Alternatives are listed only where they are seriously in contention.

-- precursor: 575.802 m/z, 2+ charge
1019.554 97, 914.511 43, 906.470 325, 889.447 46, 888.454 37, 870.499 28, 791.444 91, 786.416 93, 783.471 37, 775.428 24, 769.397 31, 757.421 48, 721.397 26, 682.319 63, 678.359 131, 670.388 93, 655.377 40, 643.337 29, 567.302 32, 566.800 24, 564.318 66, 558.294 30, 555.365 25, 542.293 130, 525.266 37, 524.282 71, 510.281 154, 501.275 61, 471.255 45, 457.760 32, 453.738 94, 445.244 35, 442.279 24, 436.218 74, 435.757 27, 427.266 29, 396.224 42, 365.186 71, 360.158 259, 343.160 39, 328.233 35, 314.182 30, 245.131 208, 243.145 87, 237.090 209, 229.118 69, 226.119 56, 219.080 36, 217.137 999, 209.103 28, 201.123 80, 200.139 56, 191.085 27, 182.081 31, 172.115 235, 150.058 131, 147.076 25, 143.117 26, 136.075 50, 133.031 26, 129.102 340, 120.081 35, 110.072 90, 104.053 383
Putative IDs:
1) MLDLNKAKSM	99%
Chemical formula: C48H87N13O15S2 | Monoisotopic mass: 1149.5886 Da | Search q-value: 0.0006 | Species: Homo sapiens | Specificity: one end was not made by the enzyme
Peak assignments: 104.053: immonium M, 150.058: y1, 200.139: internal KA, 201.123: internal LD-CO, 217.137: a2, 219.080: y2-H2O, 229.118: internal LD, 237.090: y2, 243.145: internal NK, 245.131: b2, 314.182: internal NKA, 328.233: internal KAK, 343.160: internal DLN, 360.158: b3, 365.186: y3, 396.224: y7(2+), 427.266: internal LNKA, 436.218: y4, 442.279: internal NKAK, 453.738: y8(2+), 457.760: b8(2+), 471.255: internal DLNK, 501.275: b9(2+), 510.281: y9(2+), 564.318: y5, 566.800: prec-H2O(2+), 567.302: prec-H2O(2+) isotope, 678.359: y6, 769.397: b7-NH3, 786.416: b7, 791.444: y7, 888.454: y8-H2O, 889.447: y8-NH3, 906.470: y8, 914.511: b8, 1019.554: y9

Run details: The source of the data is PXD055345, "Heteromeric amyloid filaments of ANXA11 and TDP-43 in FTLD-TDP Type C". Organism: Homo sapiens. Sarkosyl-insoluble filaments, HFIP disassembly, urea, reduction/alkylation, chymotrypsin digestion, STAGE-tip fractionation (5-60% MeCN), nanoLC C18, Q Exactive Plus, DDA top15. Sample details: material: prefrontal cortex, sarkosyl-insoluble filament extract; clinical group: FTLD-TDP type C; extract: sarkosyl-insoluble, chymotrypsin digest; fraction: 4. Digested with chymotrypsin. Instrument used: Q Exactive Plus. Fragmentation used: HCD.